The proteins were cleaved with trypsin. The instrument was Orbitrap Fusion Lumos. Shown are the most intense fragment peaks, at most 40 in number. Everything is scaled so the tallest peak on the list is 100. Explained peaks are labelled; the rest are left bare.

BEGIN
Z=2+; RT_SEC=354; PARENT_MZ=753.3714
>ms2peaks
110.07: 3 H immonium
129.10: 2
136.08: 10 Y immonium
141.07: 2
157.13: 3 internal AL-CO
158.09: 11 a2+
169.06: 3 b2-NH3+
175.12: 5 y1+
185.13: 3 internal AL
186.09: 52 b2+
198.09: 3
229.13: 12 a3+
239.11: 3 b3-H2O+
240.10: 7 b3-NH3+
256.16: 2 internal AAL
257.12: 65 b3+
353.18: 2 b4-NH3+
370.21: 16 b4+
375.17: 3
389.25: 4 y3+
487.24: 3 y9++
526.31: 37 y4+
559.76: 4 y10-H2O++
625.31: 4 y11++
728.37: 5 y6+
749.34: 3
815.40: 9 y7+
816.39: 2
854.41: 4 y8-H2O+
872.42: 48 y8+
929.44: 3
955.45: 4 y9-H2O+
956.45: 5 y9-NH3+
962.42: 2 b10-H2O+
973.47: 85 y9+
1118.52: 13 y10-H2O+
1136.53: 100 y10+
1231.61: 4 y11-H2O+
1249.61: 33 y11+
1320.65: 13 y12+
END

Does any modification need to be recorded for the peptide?
Nope.

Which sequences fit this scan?
NAALYTGSSDHTIR
Conf.: secure
Not ruled out: -

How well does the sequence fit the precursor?
Referenced to the computed m/z of 753.3708, the error is +0.8 ppm.

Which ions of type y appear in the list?
y1, y3, y4, y6, y7, y8, y9, y10, y11 and y12.